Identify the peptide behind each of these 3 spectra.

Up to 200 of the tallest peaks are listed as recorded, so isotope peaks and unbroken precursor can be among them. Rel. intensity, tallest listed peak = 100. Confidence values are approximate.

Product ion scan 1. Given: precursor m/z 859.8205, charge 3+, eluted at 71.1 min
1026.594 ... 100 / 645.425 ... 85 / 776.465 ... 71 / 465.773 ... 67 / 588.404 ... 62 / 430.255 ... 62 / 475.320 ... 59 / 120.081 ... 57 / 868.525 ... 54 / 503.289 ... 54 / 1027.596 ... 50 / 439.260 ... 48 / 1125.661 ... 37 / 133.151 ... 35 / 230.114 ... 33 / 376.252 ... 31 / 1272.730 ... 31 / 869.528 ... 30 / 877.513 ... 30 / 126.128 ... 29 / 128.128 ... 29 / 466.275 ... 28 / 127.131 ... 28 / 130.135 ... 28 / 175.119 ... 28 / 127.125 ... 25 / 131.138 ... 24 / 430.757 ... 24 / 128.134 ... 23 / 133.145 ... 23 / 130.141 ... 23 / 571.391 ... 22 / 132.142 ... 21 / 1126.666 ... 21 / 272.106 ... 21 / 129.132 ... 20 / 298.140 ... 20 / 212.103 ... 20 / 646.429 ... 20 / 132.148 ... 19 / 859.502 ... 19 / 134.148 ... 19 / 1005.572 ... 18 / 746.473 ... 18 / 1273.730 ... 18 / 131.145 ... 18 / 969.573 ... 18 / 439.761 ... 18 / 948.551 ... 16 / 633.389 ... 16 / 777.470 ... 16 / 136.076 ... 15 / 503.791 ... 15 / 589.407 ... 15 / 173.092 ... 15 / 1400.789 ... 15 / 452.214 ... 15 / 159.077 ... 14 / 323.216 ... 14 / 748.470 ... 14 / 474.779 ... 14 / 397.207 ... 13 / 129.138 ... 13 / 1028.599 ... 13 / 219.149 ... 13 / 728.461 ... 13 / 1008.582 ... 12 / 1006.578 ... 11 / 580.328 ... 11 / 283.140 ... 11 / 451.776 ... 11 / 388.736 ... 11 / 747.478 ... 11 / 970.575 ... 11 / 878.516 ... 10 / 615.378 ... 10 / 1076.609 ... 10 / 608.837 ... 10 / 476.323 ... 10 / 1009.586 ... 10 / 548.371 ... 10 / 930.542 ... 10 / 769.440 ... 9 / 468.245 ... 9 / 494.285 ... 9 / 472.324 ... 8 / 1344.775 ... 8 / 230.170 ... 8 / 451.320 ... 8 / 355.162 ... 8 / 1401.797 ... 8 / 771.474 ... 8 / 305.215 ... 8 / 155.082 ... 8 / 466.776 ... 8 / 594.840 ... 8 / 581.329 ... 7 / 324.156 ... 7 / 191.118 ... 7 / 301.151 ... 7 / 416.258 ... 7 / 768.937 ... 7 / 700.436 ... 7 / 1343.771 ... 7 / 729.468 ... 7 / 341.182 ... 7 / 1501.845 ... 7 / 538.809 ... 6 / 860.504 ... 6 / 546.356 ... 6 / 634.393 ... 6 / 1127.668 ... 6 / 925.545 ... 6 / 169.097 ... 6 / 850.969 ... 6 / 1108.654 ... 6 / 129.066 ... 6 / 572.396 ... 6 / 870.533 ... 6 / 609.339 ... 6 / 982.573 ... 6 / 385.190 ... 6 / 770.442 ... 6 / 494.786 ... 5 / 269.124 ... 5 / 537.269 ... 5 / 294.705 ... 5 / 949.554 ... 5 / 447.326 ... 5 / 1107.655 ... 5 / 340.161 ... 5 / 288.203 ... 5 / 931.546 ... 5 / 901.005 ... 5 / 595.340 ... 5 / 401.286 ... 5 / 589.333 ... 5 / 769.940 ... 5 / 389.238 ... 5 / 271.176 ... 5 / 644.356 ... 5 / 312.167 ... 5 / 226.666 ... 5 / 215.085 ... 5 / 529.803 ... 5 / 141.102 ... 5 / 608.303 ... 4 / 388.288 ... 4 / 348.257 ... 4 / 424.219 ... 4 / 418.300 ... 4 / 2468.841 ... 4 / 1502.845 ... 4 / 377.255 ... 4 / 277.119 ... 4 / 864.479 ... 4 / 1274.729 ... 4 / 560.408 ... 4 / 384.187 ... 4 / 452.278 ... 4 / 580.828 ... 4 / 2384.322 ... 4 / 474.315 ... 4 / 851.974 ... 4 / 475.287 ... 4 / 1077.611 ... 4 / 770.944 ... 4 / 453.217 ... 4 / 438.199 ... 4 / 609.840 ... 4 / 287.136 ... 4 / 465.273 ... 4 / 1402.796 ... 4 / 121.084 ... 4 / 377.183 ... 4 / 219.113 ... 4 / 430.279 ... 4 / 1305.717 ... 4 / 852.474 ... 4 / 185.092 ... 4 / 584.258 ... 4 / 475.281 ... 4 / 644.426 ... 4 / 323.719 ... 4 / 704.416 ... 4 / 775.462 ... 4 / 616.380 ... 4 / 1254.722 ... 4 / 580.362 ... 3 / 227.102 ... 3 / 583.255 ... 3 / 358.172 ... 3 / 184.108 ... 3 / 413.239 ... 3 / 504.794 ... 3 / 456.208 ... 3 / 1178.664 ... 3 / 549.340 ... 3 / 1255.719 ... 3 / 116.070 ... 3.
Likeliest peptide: (tmtpro)-AVIGMTAGATGAFVGTPAEVALIR
Estimated confidence: confident, 99%
Error: +2.9 ppm
Share of listed intensity explained: 65%
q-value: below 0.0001
Species: Homo sapiens
Precursor neutral mass: 2576.440 Da
Residues whose order the peaks leave open: none
Identified fragments: y10 = 1026.594, b4 = 645.425, b5 = 776.465, b3 = 588.404, b2 = 475.320, F immonium = 120.081, y8 = 868.525, y10 M+1 = 1027.596, y11 = 1125.661, reporter ion = 133.151, int(TAG) = 230.114, b1 = 376.252, y12 = 1272.730, y8 M+1 = 869.528, b6 = 877.513, reporter ion = 126.128, reporter ion = 128.128, reporter ion = 127.131, reporter ion = 130.135, y1 = 175.119, reporter ion = 127.125, reporter ion = 131.138, reporter ion = 128.134, reporter ion = 133.145, reporter ion = 130.141, y5 = 571.391, reporter ion = 132.142, y11 M+1 = 1126.666, reporter ion = 129.132, int(PAE) = 298.140, int(TAG-H2O) = 212.103, b4 M+1 = 646.429, reporter ion = 132.148, reporter ion = 134.148, b8 = 1005.572, y12 M+1 = 1273.730, reporter ion = 131.145, y9 = 969.573, b7 = 948.551, b5 M+1 = 777.470, b3 M+1 = 589.407, int(TA) = 173.092, y14 = 1400.789, int(TG) = 159.077, a5 = 748.470, int(PAEV) = 397.207, reporter ion = 129.138, y10 M+2 = 1028.599, y10-H2O = 1008.582, b8 M+1 = 1006.578, y9 M+1 = 970.575, b6 M+1 = 878.516, b9 = 1076.609, b2 M+1 = 476.323, y10-H2O M+1 = 1009.586, b7-H2O = 930.542, int(PAEVA) = 468.245, y4 = 472.324, y13 M+1 = 1344.775, y14 M+1 = 1401.797, y7 = 771.474, tag ion = 305.215, int(TA-H2O) = 155.082, int(PAEVAL) = 581.329, int(AF-CO) = 191.118, int(TAGA) = 301.151, y6 = 700.436, y13 = 1343.771, y15 = 1501.845, y11 M+2 = 1127.668, int(PA) = 169.097, y18++ = 850.969, y11-H2O M+1 = 1108.654, int(AG) = 129.066, y5 M+1 = 572.396, y8 M+2 = 870.533, b7 M+1 = 949.554, a2 = 447.326, y11-H2O = 1107.655, y2 = 288.203, b7-H2O M+1 = 931.546, y3 = 401.286, y2-NH3 = 271.176, int(PA-CO) = 141.102, a1 = 348.257, y15 M+1 = 1502.845, b1 M+1 = 377.255, y12 M+2 = 1274.729, a3 = 560.408, b9 M+1 = 1077.611, int(GATG) = 287.136, y14 M+2 = 1402.796, F immonium M+1 = 121.084, int(TGAF) = 377.183, int(AF) = 219.113, b12 = 1305.717, y12-H2O = 1254.722, int(EVAL) = 413.239, y12-H2O M+1 = 1255.719

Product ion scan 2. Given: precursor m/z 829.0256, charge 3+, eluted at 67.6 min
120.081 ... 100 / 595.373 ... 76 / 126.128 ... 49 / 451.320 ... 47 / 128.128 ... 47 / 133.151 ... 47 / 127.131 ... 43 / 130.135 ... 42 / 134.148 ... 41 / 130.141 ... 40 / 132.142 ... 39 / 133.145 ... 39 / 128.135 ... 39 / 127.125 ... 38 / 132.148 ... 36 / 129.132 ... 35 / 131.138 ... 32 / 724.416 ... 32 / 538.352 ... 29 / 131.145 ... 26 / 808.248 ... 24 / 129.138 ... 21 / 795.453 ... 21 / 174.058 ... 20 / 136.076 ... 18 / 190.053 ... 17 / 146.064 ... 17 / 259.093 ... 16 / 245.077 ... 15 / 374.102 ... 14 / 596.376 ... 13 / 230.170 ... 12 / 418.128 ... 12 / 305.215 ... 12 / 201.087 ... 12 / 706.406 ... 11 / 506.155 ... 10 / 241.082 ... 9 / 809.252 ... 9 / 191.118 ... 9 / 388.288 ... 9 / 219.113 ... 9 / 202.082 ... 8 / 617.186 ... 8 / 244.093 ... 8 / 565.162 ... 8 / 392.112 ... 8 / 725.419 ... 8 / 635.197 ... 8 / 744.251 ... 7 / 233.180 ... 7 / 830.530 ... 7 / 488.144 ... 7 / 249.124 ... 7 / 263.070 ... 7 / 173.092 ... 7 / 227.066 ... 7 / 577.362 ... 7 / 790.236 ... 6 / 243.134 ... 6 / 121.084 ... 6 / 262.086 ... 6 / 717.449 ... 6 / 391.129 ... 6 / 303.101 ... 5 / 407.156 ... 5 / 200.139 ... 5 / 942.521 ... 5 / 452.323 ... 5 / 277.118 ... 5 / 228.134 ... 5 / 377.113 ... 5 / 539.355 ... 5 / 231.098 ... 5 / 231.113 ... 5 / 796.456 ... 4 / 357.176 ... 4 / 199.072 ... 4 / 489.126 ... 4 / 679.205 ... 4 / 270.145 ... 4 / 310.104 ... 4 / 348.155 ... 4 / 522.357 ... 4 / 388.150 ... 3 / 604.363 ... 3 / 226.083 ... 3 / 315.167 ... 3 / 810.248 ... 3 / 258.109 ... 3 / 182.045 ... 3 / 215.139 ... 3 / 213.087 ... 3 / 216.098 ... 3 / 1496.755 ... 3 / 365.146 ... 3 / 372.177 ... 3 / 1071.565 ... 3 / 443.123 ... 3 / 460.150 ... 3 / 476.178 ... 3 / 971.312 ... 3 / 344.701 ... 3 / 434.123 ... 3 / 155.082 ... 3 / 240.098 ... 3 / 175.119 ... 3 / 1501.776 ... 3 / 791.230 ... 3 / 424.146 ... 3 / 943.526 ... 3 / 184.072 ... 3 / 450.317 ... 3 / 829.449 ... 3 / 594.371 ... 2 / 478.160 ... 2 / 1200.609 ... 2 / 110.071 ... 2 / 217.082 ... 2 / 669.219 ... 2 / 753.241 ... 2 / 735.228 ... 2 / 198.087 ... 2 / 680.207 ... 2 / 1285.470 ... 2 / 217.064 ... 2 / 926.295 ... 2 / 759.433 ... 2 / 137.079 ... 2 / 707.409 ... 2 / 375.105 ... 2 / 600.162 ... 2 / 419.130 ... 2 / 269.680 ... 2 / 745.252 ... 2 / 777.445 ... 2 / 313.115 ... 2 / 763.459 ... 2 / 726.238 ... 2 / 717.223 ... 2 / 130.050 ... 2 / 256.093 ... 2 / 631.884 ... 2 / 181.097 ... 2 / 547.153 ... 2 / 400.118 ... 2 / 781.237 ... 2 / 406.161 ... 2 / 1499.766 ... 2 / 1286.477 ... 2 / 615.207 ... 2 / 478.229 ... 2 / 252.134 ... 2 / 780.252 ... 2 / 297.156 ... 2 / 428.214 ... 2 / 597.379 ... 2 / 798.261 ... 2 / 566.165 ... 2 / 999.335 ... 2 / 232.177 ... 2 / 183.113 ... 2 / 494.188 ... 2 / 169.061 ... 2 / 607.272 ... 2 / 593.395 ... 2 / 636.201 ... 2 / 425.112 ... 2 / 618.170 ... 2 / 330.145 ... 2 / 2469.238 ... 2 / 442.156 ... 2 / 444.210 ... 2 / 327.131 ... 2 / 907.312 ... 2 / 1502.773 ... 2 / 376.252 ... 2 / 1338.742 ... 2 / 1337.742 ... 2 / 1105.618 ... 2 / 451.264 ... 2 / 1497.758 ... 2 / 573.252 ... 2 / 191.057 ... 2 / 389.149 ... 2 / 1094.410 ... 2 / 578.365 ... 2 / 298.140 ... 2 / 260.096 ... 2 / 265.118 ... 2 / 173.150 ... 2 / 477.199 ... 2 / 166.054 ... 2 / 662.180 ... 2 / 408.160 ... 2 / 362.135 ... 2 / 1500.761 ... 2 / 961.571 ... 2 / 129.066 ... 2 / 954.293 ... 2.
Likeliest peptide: (ac)-MEDM(ox)NEYSNIEEFAEGSK(tmtpro)
Estimated confidence: confident, 98%
Error: -3.4 ppm
Share of listed intensity explained: 85%
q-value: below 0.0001
Species: Homo sapiens
Precursor neutral mass: 2484.055 Da
Residues whose order the peaks leave open: S8-I10
Identified fragments: F immonium = 120.081, y3 = 595.373, reporter ion = 126.128, y1 = 451.320, reporter ion = 128.128, reporter ion = 133.151, reporter ion = 127.131, reporter ion = 130.135, reporter ion = 134.148, reporter ion = 130.141, reporter ion = 132.142, reporter ion = 133.145, reporter ion = 128.135, reporter ion = 127.125, reporter ion = 132.148, reporter ion = 129.132, reporter ion = 131.138, y4 = 724.416, y2 = 538.352, reporter ion = 131.145, b6 = 808.248, reporter ion = 129.138, y5 = 795.453, b1 = 174.058, Y immonium = 136.076, a1 = 146.064, int(EE) = 259.093, int(ED) = 245.077, int(EDM(ox)-H2O) = 374.102, y3 M+1 = 596.376, b3 = 418.128, tag ion = 305.215, int(AE) = 201.087, y4-H2O = 706.406, int(EDM(ox)N) = 506.155, int(EE-H2O) = 241.082, b6 M+1 = 809.252, int(FA-CO) = 191.118, int(FA) = 219.113, int(SN) = 202.082, int(NE) = 244.093, b4 = 565.162, int(EDM(ox)) = 392.112, y4 M+1 = 725.419, b6-CH4SO = 744.251, int(EF-CO) = 249.124, int(DM(ox)) = 263.070, int(AE-CO) = 173.092, int(ED-H2O) = 227.066, y3-H2O = 577.362, b6-H2O = 790.236, int(IE) = 243.134, F immonium M+1 = 121.084, int(M(ox)N) = 262.086, int(M(ox)NE) = 391.129, b2 = 303.101, int(NEY) = 407.156, int(NI-CO) = 200.139, y6 = 942.521, y1 M+1 = 452.323, int(EF) = 277.118, int(NI) = 228.134, int(DM(ox)N) = 377.113, y2 M+1 = 539.355, int(EE-CO) = 231.098, y5 M+1 = 796.456, int(NIE) = 357.176, b5 = 679.205, int(EFA) = 348.155, int(EEF-H2O) = 388.150, int(NE-H2O) = 226.083, int(SNI) = 315.167, int(AEG) = 258.109, int(IE-CO) = 215.139, int(NE-CO) = 216.098, y11-H2O = 1496.755, int(YSN) = 365.146, int(IEE) = 372.177, y7 = 1071.565, b7 = 971.312, int(AEG-H2O) = 240.098, b6-NH3 = 791.230, y6 M+1 = 943.526, int(SN-H2O) = 184.072, y8 = 1200.609, int(ED-CO) = 217.082, b5 M+1 = 680.207, b10 = 1285.470, Y immonium M+1 = 137.079, y4-H2O M+1 = 707.409, int(EDM(ox)-H2O) M+1 = 375.105, b3 M+1 = 419.130, y2++ = 269.680, b6-CH4SO M+1 = 745.252, y5-H2O = 777.445, b4-H2O = 547.153, b3-H2O = 400.118, int(EEF) = 406.161, b10 M+1 = 1286.477, b5-CH4SO = 615.207, int(YSNI) = 478.229, a6 = 780.252, int(SNI-H2O) = 297.156, y3 M+2 = 597.379, b4 M+1 = 566.165, int(NEYS) = 494.188, int(EFA-H2O) = 330.145, int(SNIE) = 444.210, b7-CH4SO = 907.312, y11-H2O M+1 = 1497.758, y3-H2O M+1 = 578.365, int(EE) M+1 = 260.096, int(EEFA) = 477.199, b5-NH3 = 662.180, int(NEY) M+1 = 408.160, b7-NH3 = 954.293

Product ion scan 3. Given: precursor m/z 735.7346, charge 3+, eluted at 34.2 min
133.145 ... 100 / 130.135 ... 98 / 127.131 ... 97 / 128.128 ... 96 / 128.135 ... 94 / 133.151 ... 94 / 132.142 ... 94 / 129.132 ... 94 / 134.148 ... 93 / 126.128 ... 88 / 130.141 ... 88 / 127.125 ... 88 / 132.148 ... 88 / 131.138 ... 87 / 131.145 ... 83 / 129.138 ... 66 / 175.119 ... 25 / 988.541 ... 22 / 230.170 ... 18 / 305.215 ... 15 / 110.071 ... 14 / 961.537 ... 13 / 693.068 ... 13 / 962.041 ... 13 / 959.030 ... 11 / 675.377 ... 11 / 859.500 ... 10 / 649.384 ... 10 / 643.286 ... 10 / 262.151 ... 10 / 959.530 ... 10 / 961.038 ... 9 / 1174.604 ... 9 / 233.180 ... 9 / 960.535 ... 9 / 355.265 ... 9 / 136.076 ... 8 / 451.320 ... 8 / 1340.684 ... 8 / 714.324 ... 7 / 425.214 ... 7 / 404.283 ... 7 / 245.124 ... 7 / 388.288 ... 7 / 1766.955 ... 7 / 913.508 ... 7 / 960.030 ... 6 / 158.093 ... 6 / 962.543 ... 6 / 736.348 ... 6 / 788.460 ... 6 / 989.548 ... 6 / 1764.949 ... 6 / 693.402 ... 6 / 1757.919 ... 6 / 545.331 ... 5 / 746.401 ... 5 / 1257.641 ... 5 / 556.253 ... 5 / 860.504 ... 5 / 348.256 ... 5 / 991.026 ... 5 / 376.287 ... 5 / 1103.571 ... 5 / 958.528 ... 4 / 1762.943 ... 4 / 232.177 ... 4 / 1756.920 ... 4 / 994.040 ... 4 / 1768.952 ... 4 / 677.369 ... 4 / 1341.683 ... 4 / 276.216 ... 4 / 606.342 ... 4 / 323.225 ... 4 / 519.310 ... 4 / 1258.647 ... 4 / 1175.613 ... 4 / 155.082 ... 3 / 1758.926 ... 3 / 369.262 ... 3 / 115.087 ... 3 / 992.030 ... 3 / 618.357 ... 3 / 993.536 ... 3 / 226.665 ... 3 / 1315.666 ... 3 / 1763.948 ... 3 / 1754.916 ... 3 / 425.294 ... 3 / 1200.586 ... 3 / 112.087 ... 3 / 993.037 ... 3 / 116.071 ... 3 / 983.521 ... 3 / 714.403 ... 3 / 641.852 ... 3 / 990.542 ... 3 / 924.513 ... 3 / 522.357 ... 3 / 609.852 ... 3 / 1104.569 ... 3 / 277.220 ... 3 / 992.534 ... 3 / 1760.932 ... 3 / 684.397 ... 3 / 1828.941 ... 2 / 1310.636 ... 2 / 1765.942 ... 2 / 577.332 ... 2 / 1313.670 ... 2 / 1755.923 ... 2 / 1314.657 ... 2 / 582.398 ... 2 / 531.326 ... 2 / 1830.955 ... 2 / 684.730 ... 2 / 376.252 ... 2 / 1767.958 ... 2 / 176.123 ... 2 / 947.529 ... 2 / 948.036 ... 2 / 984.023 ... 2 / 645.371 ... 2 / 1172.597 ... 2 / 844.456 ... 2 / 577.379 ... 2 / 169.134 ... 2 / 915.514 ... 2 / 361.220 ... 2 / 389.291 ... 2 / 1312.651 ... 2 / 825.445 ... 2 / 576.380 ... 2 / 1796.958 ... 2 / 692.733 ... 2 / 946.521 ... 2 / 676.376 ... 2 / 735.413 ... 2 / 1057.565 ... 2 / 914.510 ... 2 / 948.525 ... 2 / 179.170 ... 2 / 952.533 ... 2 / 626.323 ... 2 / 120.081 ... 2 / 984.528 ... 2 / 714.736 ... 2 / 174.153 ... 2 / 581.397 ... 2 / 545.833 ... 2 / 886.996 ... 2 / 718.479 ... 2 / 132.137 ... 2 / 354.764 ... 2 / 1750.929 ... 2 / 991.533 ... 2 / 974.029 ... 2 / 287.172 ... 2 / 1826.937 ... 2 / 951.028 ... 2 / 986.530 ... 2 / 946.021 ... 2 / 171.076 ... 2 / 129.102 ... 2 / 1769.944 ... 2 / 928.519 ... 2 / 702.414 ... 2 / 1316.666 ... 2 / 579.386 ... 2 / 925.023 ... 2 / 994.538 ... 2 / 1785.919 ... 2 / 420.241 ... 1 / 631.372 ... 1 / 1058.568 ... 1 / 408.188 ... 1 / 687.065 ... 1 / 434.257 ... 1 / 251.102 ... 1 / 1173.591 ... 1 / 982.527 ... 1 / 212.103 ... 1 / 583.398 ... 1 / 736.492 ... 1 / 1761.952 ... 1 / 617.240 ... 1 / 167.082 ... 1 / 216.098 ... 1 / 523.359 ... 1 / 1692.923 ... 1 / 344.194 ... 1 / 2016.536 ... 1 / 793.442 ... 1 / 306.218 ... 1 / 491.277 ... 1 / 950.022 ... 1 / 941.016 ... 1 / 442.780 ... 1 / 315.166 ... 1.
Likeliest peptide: (tmtpro)-K(tmtpro)M(ox)M(ox)ADEALGSGLVSR
Estimated confidence: confident, 99%
Error: +1.3 ppm
Share of listed intensity explained: 75%
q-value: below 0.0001
Species: Homo sapiens
Precursor neutral mass: 2204.182 Da
Residues whose order the peaks leave open: G11-L12
Identified fragments: reporter ion = 133.145, reporter ion = 130.135, reporter ion = 127.131, reporter ion = 128.128, reporter ion = 128.135, reporter ion = 133.151, reporter ion = 132.142, reporter ion = 129.132, reporter ion = 134.148, reporter ion = 126.128, reporter ion = 130.141, reporter ion = 127.125, reporter ion = 132.148, reporter ion = 131.138, reporter ion = 131.145, reporter ion = 129.138, y1 = 175.119, y10 = 988.541, tag ion = 305.215, y7 = 675.377, y9 = 859.500, y2 = 262.151, y12 = 1174.604, y2-NH3 = 245.124, y1-NH3 = 158.093, y8 = 788.460, y10 M+1 = 989.548, y13-CH4SO = 1257.641, y9 M+1 = 860.504, y11 = 1103.571, y13-CH4SO M+1 = 1258.647, y12 M+1 = 1175.613, b1++ = 369.262, y6 = 618.357, R-NH3 immonium = 112.087, precursor-CH4SO+++ = 714.403, y11 M+1 = 1104.569, y5 = 531.326, y1 M+1 = 176.123, y3 = 361.220, y7 M+1 = 676.376, precursor-CH4SO+++ M+1 = 714.736, reporter ion = 132.137, y3-NH3 = 344.194, tag ion M+1 = 306.218, b2++ = 442.780, int(LGSG) = 315.166

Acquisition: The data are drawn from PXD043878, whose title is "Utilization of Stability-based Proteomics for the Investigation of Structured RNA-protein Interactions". Sample origin: Homo sapiens. Recorded for this sample: strain: LNCaP; material: nuclear lysate. Peptides were produced with trypsin as the protease. These are HCD spectra acquired on Orbitrap Exploris 480.